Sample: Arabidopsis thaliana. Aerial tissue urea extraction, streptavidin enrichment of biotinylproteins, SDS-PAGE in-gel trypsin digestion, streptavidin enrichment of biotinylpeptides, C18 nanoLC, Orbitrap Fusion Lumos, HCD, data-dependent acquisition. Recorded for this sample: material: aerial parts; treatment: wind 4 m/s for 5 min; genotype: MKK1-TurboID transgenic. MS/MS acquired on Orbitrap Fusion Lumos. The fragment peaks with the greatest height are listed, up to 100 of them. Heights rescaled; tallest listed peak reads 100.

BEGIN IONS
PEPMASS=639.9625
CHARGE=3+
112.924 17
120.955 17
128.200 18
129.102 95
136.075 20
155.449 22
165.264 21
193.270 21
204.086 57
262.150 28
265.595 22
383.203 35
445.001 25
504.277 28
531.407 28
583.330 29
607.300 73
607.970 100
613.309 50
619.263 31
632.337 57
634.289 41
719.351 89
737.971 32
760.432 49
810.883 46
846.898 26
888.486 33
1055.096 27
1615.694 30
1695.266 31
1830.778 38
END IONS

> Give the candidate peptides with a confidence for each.
KANS(ph)PDSSYQKQEISR, confident

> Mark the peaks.
136.075 immonium Y, 262.150 y2, 383.203 b4-H3PO4, 504.277 y4, 607.300 prec-H3PO4(3+), 613.309 y10(2+), 632.337 y5, 634.289 prec-NH3(3+), 719.351 y12(2+), 760.432 y6, 810.883 y14-H3PO4(2+), 888.486 y7